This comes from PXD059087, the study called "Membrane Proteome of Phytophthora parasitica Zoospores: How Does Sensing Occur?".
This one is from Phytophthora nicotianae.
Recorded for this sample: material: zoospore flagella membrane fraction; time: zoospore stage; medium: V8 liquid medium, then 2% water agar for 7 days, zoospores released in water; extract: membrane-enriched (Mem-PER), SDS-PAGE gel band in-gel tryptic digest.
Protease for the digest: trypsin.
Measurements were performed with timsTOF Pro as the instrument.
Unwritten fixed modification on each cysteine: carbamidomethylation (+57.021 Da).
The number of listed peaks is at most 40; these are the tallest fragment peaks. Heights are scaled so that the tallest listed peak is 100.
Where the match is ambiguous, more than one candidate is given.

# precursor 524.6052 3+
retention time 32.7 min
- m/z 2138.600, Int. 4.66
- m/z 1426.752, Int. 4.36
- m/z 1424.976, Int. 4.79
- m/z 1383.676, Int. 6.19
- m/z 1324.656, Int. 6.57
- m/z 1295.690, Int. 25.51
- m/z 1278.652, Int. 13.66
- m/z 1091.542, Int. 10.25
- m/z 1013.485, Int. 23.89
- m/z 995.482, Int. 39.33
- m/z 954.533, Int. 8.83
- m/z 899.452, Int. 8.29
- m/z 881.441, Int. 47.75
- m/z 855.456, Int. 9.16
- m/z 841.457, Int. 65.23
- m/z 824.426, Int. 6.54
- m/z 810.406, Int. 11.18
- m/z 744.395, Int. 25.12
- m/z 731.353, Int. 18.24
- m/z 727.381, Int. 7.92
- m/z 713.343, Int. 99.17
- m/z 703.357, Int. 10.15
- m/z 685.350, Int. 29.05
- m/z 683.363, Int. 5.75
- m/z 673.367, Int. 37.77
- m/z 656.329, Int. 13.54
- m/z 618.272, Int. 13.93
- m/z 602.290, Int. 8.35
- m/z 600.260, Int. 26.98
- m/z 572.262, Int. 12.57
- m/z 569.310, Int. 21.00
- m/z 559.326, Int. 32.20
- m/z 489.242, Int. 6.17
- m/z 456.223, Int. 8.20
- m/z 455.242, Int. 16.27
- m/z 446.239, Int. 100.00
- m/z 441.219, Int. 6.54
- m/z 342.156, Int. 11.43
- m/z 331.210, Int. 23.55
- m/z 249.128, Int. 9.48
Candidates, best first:
  EFGFHLPANIDVGR (almost certain)
Modified residues: none
Elemental formula: C72H106N20O20
Monoisotopic mass: 1570.7892 Da
Intensity explained: 84%
Backbone bonds with an ion: 8 of 13
Measured neutral mass: 1570.794 Da
Order not fixed by the main ion series: E1-F2, G3-H5, V12-R14
Identified fragments: 249.13 a2+ | 331.21 y3+ | 342.16 GFH internal | 441.22 b8-H2O++ | 446.24 y4+ | 455.24 GFHL internal | 559.33 y5+ | 600.26 b5-H2O+ | 618.27 b5+ | 656.33 y6-NH3+ | 673.37 y6+ | 703.36 a6+ | 713.34 b6-H2O+ | 727.38 y7-NH3+ | 731.35 b6+ | 744.40 y7+ | 810.41 b7-H2O+ | 824.43 y8-NH3+ | 841.46 y8+ | 881.44 b8-H2O+ | 899.45 b8+ | 954.53 y9+ | 995.48 b9-H2O+ | 1013.49 b9+ | 1278.65 y12-NH3+ | 1295.69 y12+